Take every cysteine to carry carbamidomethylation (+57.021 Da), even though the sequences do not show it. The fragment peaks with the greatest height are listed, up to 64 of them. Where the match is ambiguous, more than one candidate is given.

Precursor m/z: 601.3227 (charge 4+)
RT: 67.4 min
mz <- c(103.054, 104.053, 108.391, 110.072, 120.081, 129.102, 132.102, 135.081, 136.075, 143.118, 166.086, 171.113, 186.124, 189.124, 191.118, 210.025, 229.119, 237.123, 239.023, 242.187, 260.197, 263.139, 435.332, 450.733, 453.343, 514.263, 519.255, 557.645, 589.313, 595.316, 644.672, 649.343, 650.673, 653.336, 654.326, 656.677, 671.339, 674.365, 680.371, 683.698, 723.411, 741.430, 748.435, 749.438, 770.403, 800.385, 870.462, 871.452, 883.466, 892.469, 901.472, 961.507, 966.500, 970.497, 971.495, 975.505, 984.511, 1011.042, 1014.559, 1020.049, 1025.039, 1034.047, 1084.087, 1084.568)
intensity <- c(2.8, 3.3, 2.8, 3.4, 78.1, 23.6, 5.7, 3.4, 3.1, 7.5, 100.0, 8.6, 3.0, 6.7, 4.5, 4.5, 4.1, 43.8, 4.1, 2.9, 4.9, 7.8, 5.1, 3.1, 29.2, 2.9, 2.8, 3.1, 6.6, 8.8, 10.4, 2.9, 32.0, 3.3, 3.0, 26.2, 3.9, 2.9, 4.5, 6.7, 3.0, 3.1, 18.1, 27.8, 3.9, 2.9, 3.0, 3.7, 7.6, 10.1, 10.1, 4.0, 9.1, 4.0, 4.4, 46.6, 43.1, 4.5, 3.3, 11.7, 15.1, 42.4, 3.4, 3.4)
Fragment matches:
166.09 → y1 +F
237.12 → y2 +A
514.26 → b5
741.43 → b7 +KV
649.34 → b12(2+)
892.47 → b17(2+)
595.32 → b17(3+)
984.51 → b19(2+) +PS
656.68 → b19(3+)
1034.05 → b20(2+) +V
723.41 → b7-H2O
883.47 → b17-H2O(2+)
975.51 → b19-H2O(2+)
1025.04 → b20-H2O(2+)
143.12 → internal-VA-CO
171.11 → internal-VA
186.12 → internal-GK
120.08 → F immonium
Peptide candidates:
#1 EGKQAKVLENAEGARTTPSVVAF - very likely, 90%
Modifications: none
Mass error: +0.6 ppm
Taxon: Homo sapiens
Neutral mass: 2401.262 Da
Peptide ends: one end was not made by the enzyme

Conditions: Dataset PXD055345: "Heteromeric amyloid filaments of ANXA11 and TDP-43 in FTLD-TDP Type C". The sample is from Homo sapiens. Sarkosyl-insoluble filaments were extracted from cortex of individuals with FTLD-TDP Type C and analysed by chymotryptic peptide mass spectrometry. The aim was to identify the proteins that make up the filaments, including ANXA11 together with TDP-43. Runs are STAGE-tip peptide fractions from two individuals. Conditions of this sample: material: prefrontal cortex, sarkosyl-insoluble filament extract; clinical group: FTLD-TDP type C; extract: sarkosyl-insoluble, chymotrypsin digest; fraction: 3. Digestion protease: chymotrypsin. For these measurements the instrument was Q Exactive Plus and fragmentation was done by HCD.